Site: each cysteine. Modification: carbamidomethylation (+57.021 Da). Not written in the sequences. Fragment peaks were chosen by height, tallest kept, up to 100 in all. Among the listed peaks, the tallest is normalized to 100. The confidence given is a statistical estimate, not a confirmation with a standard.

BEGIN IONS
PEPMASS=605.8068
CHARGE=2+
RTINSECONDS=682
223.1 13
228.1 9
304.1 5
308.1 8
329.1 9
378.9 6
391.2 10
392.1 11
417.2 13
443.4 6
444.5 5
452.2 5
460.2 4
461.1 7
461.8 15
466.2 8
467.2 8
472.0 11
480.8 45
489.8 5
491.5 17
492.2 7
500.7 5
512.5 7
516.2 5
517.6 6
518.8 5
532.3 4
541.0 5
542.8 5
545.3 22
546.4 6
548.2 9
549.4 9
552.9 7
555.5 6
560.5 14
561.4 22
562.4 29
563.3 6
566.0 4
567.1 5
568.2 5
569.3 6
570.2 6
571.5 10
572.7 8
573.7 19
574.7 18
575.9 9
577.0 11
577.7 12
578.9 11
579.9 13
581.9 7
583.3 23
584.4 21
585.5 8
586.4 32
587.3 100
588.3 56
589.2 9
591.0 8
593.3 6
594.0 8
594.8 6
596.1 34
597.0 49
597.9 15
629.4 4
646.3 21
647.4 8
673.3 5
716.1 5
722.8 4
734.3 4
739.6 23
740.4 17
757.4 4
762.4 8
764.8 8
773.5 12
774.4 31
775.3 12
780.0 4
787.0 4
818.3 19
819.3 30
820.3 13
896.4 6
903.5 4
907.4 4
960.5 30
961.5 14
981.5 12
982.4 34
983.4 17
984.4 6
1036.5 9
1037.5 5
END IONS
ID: SYGEQTKIER - 99%
Modifications: none | Elemental formula: C51H83N15O19 | Calculated mass: 1209.5990 Da | Bond coverage: 9 of 9 | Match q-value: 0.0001 | From protein: Insulin-like growth factor-binding protein 5 (Igfbp5, Q07079) | Taxon: Mus musculus | Neutral mass: 1209.599 Da | Order taken from the database: none
Peak assignments: 223.1 [a2], 304.1 [y2], 308.1 [b3], 417.2 [y3], 480.8 [y8^2], 545.3 [y4], 546.4 [y4+i], 548.2 [b5-17], 562.4 [y9^2], 597.0 [p-18^2], 629.4 [y5-17], 646.3 [y5], 647.4 [y5+i], 757.4 [y6-17], 774.4 [y6], 775.3 [y6+i], 903.5 [y7], 907.4 [b8], 960.5 [y8], 961.5 [y8+i], 1036.5 [b9], 1037.5 [b9+i]

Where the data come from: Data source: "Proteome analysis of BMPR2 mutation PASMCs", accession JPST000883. organism=Mus musculus. Sample conditions: material: pulmonary artery smooth muscle cells; genotype: BMPR2 mutant, PERK conditional knockout; treatment: hypoxia. The protease here was trypsin. Acquisition was done on Orbitrap Fusion ETD. Expect fragment mass errors of up to 0.5 m/z.